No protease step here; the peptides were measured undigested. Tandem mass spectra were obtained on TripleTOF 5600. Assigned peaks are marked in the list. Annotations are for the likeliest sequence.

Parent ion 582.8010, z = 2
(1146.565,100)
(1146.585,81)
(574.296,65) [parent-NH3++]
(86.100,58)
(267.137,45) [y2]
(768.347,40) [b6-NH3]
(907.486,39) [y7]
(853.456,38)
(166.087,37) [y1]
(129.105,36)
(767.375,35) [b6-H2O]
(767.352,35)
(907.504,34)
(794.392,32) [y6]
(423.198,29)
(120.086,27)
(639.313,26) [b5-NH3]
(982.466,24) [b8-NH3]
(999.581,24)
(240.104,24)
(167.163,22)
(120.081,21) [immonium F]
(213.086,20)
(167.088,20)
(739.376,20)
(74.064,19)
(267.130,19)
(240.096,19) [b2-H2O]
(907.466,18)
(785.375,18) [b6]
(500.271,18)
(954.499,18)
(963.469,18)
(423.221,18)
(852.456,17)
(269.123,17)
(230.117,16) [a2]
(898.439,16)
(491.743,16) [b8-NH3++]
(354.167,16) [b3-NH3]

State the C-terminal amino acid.
Phenylalanine, F.

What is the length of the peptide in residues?
The peptide has 9 residues.

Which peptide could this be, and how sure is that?
1. QELEREITF, 99%

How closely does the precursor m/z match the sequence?
The calculated m/z is 582.7984, so the error is +4.5 ppm.

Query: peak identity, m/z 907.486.
m/z: 907.486 | Ion: y7 | Description: the last 7 residues (LEREITF), charge 1+

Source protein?
Probable C-mannosyltransferase DPY19L4 (DPY19L4, Q7Z388), residues 84 to 92.